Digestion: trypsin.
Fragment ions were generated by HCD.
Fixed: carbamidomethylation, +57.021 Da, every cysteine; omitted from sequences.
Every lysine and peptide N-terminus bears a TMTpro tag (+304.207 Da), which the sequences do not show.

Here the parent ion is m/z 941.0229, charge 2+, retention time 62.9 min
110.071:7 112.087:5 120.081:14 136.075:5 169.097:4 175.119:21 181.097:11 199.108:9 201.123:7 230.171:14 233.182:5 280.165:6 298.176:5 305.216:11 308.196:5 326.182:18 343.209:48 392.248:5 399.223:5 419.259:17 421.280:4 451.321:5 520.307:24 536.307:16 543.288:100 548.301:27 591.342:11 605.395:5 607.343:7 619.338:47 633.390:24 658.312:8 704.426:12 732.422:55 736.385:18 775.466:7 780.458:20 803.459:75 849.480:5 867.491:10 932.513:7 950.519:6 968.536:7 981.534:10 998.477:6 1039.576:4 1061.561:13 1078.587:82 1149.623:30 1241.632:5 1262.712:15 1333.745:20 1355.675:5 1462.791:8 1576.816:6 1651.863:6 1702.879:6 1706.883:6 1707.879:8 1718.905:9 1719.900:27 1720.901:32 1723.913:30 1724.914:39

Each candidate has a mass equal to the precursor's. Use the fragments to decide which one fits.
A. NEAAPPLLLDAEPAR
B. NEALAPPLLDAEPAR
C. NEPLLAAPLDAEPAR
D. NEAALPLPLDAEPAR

Final answer: B, NEALAPPLLDAEPAR.

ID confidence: 99%
Assignments:
- 543.288: y5
- 1078.587: y10
- 803.459: b5
- 732.422: b4
- 343.209: y3
- 619.338: b3
- 1149.623: y11
- 548.301: b2
- 520.307: a2
- 175.119: y1
- 1333.745: y13
- 326.182: y3-NH3
- 419.259: b1
- 536.307: internal-PPLLD
- 1262.712: y12
- 1061.561: y10-NH3
- 704.426: a4
- 305.216: tag ion
- 591.342: a3
- 981.534: y9
- 1462.791: y14
- 658.312: y6
- 932.513: precursor-NH3++
- 775.466: a5
- 607.343: internal-PPLLDA
- 308.196: internal-PPL
- 112.087: imm(R-NH3)
- 421.280: internal-PPLL
- 169.097: internal-AP